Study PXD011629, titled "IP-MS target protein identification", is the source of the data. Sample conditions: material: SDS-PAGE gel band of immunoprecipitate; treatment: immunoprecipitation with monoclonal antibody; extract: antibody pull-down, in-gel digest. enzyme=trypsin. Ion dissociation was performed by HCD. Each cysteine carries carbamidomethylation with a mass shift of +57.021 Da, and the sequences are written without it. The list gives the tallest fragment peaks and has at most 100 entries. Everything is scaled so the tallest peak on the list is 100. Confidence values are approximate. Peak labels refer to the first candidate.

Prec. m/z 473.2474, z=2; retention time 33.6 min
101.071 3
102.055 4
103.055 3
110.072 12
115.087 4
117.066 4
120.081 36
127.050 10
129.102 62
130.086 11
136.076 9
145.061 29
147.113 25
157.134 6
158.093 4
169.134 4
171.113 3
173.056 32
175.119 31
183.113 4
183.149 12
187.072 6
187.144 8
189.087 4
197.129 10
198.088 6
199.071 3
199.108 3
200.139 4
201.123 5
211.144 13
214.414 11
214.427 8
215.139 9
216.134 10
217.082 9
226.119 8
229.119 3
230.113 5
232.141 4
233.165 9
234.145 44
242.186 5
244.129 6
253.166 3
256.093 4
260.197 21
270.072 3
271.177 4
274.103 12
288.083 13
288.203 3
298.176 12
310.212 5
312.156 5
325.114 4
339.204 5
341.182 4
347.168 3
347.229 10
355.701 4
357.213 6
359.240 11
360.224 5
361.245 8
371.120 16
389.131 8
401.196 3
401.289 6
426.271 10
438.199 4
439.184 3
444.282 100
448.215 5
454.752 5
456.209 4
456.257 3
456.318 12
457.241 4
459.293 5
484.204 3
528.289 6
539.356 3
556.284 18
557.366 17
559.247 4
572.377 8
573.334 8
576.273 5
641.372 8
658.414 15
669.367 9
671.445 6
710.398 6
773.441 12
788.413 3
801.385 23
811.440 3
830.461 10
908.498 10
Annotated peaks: 147.11 [y(1) +K] | 234.15 [y(2) +S] | 347.23 [y(3) +L] | 444.28 [y(4) +P] | 557.37 [y(5) +L] | 658.41 [y(6) +T] | 773.44 [y(7) +D] | 830.46 [y(8) +G] | 173.06 [b(2) +N[Deamidated]G] | 288.08 [b(3) +D] | 389.13 [b(4) +T] | 129.10 [y(1)-H2O] | 130.09 [y(1)-NH3] | 216.13 [y(2)-H2O] | 426.27 [y(4)-H2O] | 539.36 [y(5)-H2O] | 270.07 [b(3)-H2O] | 371.12 [b(4)-H2O] | 484.20 [b(5)-H2O] | 145.06 [a(2)] | 256.09 [int. GDT-H2O] | 274.10 [int. GDT] | 298.18 [int. PLS]
Proposed sequence: N[Deamidated]GDTLPLSK - firm, 99%
PTMs: deamidation on N1; Backbone bonds with an ion: 8 of 8; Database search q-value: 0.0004; From protein: U3 small nucleolar RNA-associated protein 4 homolog (UTP4, Q969X6); Residues: 369-377